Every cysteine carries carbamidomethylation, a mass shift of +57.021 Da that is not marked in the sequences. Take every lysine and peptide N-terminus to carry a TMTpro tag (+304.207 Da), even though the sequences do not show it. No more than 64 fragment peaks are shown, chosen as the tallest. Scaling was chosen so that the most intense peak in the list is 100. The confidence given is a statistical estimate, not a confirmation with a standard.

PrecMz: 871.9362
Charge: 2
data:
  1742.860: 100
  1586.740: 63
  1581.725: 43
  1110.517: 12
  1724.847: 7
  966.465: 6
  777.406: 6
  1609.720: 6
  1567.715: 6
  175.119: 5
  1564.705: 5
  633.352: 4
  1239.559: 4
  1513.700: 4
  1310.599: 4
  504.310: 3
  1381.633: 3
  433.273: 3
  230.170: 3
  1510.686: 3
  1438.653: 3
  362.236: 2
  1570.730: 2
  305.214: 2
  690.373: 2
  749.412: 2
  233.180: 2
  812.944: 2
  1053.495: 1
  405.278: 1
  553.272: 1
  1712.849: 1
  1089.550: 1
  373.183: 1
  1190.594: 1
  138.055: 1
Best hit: GAAEGSPSQTYSQR (99%)
Mods: only the fixed ones | Molecular formula: C66[13C]7H116N20[15N]2O27 | Error: +1.3 ppm | Explained intensity: 52% | Cleavages seen: 9 of 13 | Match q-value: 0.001 | Termini: one end was not made by the enzyme
Marked peaks: 175.119 -> y1, 305.214 -> tag ion, 362.236 -> b1, 373.183 -> y3-NH3, 405.278 -> a2, 433.273 -> b2, 504.310 -> b3, 553.272 -> y4, 633.352 -> b4, 690.373 -> b5, 749.412 -> a6, 777.406 -> b6, 966.465 -> y8, 1053.495 -> y9, 1089.550 -> b9, 1110.517 -> y10, 1190.594 -> b10, 1239.559 -> y11, 1310.599 -> y12, 1381.633 -> y13, 1742.860 -> precursor

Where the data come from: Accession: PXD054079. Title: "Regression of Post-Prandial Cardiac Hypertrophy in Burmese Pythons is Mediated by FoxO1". Sample source (organism): Python bivittatus. Sample details: material: heart ventricle tissue; mixed: pooled feeding timepoints (TMT multiplex). Protease for the digest: trypsin. Instrument for these spectra: Q Exactive HF-X. Fragment m/z values are singly charged equivalents where a charge could be assigned, and as recorded otherwise.